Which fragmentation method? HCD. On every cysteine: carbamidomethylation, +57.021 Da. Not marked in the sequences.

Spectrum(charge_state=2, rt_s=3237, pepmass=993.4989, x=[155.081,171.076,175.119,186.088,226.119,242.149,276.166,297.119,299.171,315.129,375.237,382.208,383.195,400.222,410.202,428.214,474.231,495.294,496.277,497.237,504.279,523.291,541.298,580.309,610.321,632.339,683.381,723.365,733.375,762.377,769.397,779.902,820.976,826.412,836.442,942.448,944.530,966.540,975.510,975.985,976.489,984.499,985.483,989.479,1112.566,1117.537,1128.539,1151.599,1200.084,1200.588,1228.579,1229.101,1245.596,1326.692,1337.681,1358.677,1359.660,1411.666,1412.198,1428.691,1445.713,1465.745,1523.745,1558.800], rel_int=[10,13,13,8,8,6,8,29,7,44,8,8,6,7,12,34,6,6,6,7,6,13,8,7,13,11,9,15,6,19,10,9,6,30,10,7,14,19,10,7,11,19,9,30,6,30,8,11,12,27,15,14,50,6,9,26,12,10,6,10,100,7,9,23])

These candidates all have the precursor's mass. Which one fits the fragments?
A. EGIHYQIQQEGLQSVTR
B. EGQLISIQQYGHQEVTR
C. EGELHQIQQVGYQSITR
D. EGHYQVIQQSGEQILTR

B fits best.

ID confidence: probable
Interpreted peaks:
- y1, 175.119
- int GQ, 186.088
- int QL, 242.149
- y2, 276.166
- b3-H2O, 297.119
- int GQL, 299.171
- b3, 315.129
- y3, 375.237
- a4, 400.222
- b4-H2O, 410.202
- b4, 428.214
- y4, 504.279
- b5-H2O, 523.291
- b5, 541.298
- b6-H2O, 610.321
- y5, 632.339
- y12²⁺, 723.365
- y6, 769.397
- y13²⁺, 779.902
- y7, 826.412
- y14²⁺, 836.442
- prec-H2O²⁺, 984.499
- y8, 989.479
- y9, 1117.537
- b11-NH3, 1200.588
- y10-NH3, 1228.579
- y10, 1245.596
- y11, 1358.677
- y12-NH3, 1428.691
- y12, 1445.713
- y13, 1558.800